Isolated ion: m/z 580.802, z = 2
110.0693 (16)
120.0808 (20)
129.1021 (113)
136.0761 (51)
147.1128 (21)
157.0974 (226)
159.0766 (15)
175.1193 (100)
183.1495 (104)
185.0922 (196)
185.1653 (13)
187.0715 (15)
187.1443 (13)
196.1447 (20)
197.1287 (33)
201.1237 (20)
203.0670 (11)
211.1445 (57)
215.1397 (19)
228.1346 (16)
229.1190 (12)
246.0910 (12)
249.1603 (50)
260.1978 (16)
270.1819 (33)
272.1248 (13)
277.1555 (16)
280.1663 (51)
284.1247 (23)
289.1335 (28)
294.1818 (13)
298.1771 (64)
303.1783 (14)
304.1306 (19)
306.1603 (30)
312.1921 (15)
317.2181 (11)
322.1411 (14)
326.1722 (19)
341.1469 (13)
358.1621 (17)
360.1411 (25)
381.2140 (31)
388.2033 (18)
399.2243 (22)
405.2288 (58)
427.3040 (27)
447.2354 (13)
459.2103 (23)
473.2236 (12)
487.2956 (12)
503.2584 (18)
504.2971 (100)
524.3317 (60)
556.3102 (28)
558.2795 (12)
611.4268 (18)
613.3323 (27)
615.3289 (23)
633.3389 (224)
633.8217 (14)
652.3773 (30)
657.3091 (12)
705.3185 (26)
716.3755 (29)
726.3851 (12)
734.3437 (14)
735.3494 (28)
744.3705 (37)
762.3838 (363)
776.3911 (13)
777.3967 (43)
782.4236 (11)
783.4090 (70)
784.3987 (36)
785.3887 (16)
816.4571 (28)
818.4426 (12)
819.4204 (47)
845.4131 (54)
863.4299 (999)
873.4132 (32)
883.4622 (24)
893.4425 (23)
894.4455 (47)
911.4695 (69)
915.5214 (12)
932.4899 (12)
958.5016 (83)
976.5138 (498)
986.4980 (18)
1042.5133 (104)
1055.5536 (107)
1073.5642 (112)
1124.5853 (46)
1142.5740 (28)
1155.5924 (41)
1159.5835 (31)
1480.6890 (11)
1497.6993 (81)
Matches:
#1 SPLTEEVVMR 99%
Chemical formula: C49H85N13O17S; Monoisotopic mass: 1159.5907 Da; Matched intensity: 69%; Cleavages seen: 9 of 9; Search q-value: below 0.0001; Precursor neutral mass: 1159.589 Da
Fragment annotation:
- 863.43: y7
- 976.51: y8
- 762.38: y6
- 157.10: a2
- 633.34: y5
- 185.09: b2
- 1073.56: y9
- 1055.55: y9-H2O
- 183.15: internal PL-CO
- 175.12: y1
- 504.30: y4
- 958.50: y8-H2O
- 298.18: b3
- 405.23: y3
- 211.14: internal PL
- 845.41: y7-H2O
- 280.17: b3-H2O
- 744.37: y6-H2O
- 270.18: a3
- 197.13: internal LT-H2O
- 381.21: b4-H2O
- 306.16: y2
- 289.13: y2-NH3
- 360.14: internal TEE
- 615.33: y5-H2O
- 459.21: internal TEEV
- 399.22: b4
- 201.12: internal EV-CO
- 215.14: internal LT
- 388.20: y3-NH3
- 358.16: internal EEV
- 312.19: internal PLT
- 187.14: internal LT-CO
- 294.18: internal PLT-H2O
- 473.22: internal LTEE
- 657.31: b6
- 229.12: internal EV

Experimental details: Recorded for this sample: organism: Cuerna striata; material: spermatostyles (pooled from several males); extract: SDS-PAGE gel slice, in-gel tryptic digest; fraction: gel slice 2. Proteolysis was carried out with trypsin. The peptides were measured on Orbitrap Fusion Lumos.